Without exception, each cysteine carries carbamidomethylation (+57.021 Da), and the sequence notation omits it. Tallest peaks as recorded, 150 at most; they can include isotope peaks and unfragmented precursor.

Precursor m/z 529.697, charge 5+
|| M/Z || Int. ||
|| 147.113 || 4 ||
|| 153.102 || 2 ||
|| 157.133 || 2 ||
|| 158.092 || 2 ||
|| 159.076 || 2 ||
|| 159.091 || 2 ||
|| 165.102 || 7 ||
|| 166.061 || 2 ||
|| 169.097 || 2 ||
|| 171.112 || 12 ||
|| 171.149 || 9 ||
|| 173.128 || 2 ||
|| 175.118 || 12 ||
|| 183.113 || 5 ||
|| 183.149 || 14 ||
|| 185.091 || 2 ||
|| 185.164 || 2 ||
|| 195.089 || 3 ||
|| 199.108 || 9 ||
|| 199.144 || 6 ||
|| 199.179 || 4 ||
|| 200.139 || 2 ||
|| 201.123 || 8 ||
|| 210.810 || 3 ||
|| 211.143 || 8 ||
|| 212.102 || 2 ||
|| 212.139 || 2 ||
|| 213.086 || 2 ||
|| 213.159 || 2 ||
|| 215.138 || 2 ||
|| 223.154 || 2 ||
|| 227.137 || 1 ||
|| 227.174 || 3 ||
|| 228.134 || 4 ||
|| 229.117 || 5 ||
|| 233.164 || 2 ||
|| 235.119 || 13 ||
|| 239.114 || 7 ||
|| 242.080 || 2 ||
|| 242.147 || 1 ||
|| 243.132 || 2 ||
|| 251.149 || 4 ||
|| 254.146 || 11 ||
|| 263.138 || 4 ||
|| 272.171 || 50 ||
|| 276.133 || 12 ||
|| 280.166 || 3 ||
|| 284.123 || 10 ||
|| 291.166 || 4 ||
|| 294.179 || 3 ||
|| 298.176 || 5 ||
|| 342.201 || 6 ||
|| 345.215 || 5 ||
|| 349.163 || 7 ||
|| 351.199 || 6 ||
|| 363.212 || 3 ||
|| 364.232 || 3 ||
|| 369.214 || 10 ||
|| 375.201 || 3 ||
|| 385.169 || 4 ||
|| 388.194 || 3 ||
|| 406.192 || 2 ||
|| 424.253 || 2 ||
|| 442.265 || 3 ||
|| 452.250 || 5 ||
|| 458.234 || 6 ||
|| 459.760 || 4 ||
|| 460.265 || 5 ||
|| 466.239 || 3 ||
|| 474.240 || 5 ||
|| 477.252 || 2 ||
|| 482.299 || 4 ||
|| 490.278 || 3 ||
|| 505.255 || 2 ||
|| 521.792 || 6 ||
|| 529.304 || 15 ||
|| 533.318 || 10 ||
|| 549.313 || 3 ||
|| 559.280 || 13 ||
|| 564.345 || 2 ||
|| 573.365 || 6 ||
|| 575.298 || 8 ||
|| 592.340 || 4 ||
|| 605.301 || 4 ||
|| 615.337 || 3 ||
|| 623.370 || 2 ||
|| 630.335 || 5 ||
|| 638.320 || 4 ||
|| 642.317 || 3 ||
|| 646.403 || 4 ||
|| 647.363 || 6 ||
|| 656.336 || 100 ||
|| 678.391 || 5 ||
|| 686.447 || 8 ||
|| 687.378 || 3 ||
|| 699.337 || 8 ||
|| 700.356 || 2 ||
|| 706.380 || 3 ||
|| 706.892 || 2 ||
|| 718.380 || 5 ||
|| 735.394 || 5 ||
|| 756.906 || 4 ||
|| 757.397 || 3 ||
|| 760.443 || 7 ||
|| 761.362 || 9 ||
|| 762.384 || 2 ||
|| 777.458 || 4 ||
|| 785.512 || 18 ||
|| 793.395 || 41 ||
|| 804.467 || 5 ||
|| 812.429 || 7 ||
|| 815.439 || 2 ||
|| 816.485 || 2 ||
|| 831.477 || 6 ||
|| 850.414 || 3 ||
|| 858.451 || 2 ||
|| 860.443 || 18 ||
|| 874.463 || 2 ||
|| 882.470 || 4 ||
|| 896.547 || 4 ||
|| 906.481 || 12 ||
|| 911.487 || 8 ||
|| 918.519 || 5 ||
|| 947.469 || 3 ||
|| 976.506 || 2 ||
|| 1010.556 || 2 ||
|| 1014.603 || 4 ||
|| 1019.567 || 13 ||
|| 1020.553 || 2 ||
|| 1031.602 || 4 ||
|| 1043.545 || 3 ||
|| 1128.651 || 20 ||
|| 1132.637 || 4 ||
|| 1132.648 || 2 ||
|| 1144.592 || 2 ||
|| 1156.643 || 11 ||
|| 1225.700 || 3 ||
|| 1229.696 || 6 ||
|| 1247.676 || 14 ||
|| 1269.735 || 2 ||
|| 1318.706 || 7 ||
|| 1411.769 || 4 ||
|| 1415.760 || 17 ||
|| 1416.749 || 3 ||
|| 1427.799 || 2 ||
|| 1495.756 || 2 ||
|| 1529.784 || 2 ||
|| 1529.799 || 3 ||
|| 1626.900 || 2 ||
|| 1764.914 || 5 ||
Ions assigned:
- 158.09: y1-NH3
- 159.08: int SA
- 169.10: int PA
- 171.11: a2
- 173.13: int LS-CO
- 175.12: y1
- 183.11: int LS-H2O
- 183.15: int PL-CO
- 199.11: b2
- 199.18: int IL-CO
- 201.12: int LS
- 211.14: int PL
- 212.10: int NP
- 223.15: int LH-CO
- 227.17: int IL
- 229.12: int DI
- 235.12: int PH
- 242.15: int ALG
- 251.15: int LH
- 272.17: y2
- 280.17: int PLS-H2O
- 284.12: int PAD
- 294.18: b3-H2O
- 298.18: int PLS
- 342.20: int DIL
- 349.16: int PHN
- 363.21: int KPH
- 364.23: int LLH
- 369.21: int PLSA
- 385.17: int PTGE
- 388.19: y7-H2O²⁺
- 452.25: b5-H2O
- 458.23: y4
- 482.30: int PLSAL
- 559.28: y5
- 615.34: y11-H2O²⁺
- 638.32: y6-H2O
- 656.34: y6
- 756.91: b15²⁺
- 793.40: y7
- 882.47: y16²⁺
- 906.48: y8
- 1019.57: y9
- 1132.64: y10
- 1229.70: b12
- 1247.68: y11
- 1318.71: y12
- 1415.76: y13
- 1529.80: y14
Peptide candidates:
1. TPLSALGLKPHNPADILLHPTGEPR: 99%
Modified residues: none
Theoretical neutral mass: 2643.4497 Da
Intensity explained: 51%
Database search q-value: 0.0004
Observed mass: 2643.449 Da
Residues the ladder does not order: T1-P2, L3-K9, P10-H11, G22-E23

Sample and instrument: The sample comes from Cricetulus griseus. Protease used: trypsin. Data acquired on Q Exactive HF. These are deconvoluted peaks, so an ion of higher charge, the precursor included, can appear at its 1+ m/z.